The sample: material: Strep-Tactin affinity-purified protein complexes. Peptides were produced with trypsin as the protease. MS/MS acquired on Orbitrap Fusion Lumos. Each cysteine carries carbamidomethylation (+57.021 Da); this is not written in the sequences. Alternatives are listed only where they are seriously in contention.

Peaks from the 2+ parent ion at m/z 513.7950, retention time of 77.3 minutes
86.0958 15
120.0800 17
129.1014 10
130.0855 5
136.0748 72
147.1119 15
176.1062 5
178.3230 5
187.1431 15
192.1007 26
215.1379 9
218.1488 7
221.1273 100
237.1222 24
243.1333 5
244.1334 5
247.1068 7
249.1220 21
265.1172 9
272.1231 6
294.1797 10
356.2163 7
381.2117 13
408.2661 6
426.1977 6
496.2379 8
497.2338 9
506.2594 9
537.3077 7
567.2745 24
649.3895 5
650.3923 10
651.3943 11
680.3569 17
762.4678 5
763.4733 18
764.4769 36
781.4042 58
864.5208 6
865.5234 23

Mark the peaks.
136.07 -> imm Y, 237.12 -> a2, 120.08 -> imm F, 86.10 -> imm L/I, 147.11 -> y1, 294.18 -> y2, 129.10 -> y1-H2O, 265.12 -> b2, 356.22 -> internal LLE, 247.11 -> b2-H2O, 762.47 -> y6, 649.39 -> y5, 130.09 -> y1-NH3

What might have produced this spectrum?
YTLLELFK
Confidence: very strong

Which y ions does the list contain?
y1, y2, y5 and y6.

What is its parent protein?
Anti-sigma28 factor (Negative regulator of flagellin synthesis) (HNP85_000695, A0A8T4CPM9), residues 150 to 157 (shared; other genes: 11).

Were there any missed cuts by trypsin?
None present.